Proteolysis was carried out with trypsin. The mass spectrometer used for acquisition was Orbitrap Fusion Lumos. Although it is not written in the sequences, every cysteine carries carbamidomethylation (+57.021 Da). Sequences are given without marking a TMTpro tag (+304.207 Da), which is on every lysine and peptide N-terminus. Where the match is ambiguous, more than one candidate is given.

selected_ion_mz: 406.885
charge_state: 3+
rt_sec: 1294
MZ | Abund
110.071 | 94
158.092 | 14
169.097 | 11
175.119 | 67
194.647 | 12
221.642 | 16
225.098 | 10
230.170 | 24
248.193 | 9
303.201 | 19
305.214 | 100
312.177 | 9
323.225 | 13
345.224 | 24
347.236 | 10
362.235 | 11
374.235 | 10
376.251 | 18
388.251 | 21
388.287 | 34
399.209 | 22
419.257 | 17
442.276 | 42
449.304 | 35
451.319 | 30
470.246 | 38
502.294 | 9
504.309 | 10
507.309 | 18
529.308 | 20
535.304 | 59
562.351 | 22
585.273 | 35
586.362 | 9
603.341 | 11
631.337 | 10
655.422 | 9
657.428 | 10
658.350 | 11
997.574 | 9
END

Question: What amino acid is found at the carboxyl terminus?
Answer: R, that is, arginine.

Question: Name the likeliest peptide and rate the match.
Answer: TEVDASHR, probability 0.99

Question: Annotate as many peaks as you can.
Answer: 110.07 (immonium H), 158.09 (y1-NH3), 175.12 (y1), 305.21 (whole tag), 312.18 (y2), 399.21 (y3), 470.25 (y4), 507.31 (a2), 535.30 (b2), 585.27 (y5)

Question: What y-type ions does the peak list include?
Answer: y1, y2, y3, y4 and y5.

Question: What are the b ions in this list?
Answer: b2.

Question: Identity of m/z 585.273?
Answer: m/z 585.273 = y5; the last 5 residues (DASHR), charge 1+.

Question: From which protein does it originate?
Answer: Tetratricopeptide repeat protein 21B (Ttc21b, Q0HA38), residues 608 to 615.